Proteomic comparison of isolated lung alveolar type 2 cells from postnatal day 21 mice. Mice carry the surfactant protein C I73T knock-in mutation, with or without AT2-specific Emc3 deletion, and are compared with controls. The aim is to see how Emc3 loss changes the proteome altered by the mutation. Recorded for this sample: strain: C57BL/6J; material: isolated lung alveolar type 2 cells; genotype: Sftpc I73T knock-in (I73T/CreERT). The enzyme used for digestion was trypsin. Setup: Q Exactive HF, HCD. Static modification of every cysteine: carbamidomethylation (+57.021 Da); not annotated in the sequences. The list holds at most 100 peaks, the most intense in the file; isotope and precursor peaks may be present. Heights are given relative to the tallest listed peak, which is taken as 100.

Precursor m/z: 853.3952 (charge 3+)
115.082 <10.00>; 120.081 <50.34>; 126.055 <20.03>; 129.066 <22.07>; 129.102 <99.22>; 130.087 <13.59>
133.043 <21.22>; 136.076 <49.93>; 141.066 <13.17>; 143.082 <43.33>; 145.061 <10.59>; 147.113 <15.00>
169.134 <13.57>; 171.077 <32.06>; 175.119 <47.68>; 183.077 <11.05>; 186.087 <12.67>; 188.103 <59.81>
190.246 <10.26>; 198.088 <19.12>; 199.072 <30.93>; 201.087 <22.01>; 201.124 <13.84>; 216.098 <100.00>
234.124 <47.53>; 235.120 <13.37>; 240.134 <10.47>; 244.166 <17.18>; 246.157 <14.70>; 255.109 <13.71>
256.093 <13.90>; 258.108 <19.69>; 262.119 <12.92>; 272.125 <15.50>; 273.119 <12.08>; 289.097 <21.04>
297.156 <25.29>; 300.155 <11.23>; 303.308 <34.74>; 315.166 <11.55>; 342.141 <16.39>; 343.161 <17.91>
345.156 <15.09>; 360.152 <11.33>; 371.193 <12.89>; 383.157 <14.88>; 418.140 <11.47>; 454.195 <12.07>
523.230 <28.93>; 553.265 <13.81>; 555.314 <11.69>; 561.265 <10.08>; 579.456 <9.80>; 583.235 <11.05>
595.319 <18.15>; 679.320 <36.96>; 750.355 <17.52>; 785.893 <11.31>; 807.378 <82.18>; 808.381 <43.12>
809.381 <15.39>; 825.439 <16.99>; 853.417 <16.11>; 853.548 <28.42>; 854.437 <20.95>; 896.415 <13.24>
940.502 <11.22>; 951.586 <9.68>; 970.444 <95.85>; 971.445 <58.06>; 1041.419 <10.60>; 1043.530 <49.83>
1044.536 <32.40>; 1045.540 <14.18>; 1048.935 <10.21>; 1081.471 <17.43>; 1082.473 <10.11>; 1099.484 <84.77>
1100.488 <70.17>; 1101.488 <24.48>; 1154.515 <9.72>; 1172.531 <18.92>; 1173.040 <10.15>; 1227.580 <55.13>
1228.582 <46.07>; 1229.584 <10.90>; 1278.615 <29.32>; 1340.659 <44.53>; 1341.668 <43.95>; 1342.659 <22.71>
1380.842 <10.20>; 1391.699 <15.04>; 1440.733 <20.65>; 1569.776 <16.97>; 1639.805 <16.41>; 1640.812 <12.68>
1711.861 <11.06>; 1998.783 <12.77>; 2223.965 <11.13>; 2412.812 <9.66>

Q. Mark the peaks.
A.
m/z 129.066: internal GA
m/z 133.043: immonium C(cam)
m/z 136.076: immonium Y
m/z 143.082: internal AA
m/z 145.061: internal GS
m/z 175.119: y1
m/z 183.077: internal EA-H2O
m/z 186.087: internal GAG
m/z 188.103: a2
m/z 198.088: b2-H2O
m/z 199.072: b2-NH3
m/z 201.087: internal EA
m/z 216.098: b2
m/z 255.109: b3-H2O
m/z 256.093: b3-NH3
m/z 258.108: internal QE
m/z 262.119: y4++
m/z 272.125: internal EAA
m/z 273.119: b3
m/z 289.097: internal CQ
m/z 300.155: internal AEV
m/z 342.141: b4-H2O
m/z 343.161: internal EAAA
m/z 360.152: b4
m/z 371.193: internal AAEV
m/z 418.140: internal CQE
m/z 523.230: y4
m/z 679.320: y6
m/z 750.355: y7
m/z 807.378: y8
m/z 808.381: y8 isotope
m/z 809.381: y8 2nd isotope
m/z 970.444: y9
m/z 971.445: y9 isotope
m/z 1081.471: y10-H2O
m/z 1082.473: y10-H2O isotope
m/z 1099.484: y10
m/z 1100.488: y10 isotope
m/z 1101.488: y10 2nd isotope
m/z 1227.580: y11
m/z 1228.582: y11 isotope
m/z 1229.584: y11 2nd isotope
m/z 1340.659: y12
m/z 1341.668: y12 isotope
m/z 1639.805: y15
m/z 1640.812: y15 isotope

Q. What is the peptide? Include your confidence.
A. NTGSCQEAAAEVLKEYGAGVCSTR (secure)

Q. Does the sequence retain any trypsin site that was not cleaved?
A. n = 1; after K14.